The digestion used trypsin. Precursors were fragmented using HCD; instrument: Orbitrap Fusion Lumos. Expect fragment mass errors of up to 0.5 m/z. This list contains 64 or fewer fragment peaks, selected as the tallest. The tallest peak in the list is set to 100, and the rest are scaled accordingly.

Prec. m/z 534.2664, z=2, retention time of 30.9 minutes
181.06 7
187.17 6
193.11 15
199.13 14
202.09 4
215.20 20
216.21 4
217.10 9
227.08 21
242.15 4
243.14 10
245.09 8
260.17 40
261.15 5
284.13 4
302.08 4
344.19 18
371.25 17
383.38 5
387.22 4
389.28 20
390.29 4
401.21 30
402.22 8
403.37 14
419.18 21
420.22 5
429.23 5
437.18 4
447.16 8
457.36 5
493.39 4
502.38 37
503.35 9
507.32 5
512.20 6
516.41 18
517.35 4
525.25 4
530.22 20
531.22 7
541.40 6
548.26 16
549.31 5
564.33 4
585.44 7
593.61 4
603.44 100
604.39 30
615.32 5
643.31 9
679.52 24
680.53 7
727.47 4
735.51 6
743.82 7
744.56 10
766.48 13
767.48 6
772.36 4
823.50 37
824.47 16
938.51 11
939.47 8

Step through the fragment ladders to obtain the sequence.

In neutral form, the 2+ precursor at m/z 534.2664 has a mass of 1066.518 Da.

y ions read from the C-terminal end; the starting point is water plus a proton (19.018):
y2 260.17: +241.15 = maybe K/Q + L/I; order not shown
y3 389.28: +129.11 = E
y4 502.38: +113.10 = L/I
y5 603.44: +101.06 = T
y6 766.48: +163.04 = Y
y7 823.50: +57.02 = G
y8 938.51: +115.01 = D
What remains between the final y ion and the whole peptide (MH+)? 129.02 = E

b series, read from the N-terminus, beginning at a proton (1.007):
b2 245.09: +244.08 = maybe D + E, or F + P, or L/I + M, or M(+15.99) + P; order not shown
b3 302.08: +56.99 = G

Putting the steps together: EDGYTLE(241.15 Da). This is not a full sequence. Any L could be I.

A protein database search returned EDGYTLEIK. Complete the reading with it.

- IK: calculated 241.179, observed 241.15
Whole peptide: calculated 1066.518 Da, measured 1066.518.

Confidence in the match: confident, 99%
Assignments: y5 (603.44), y2 (260.17), y7 (823.50), y4 (502.38), y5 isotope (604.39), b2-H2O (227.08), y3 (389.28), y3-H2O (371.25), y7 isotope (824.47), b5-H2O (548.26), y7-H2O++ (403.37), y6 (766.48), y8 (938.51), a2 (217.10), y4 isotope (503.35), b4-H2O (447.16), b2 (245.09), y8 isotope (939.47), y5-H2O (585.44), y6 isotope (767.48), b5-H2O isotope (549.31), b3 (302.08), y3 isotope (390.29), b3-H2O (284.13), y2-H2O (242.15), a4 (437.18)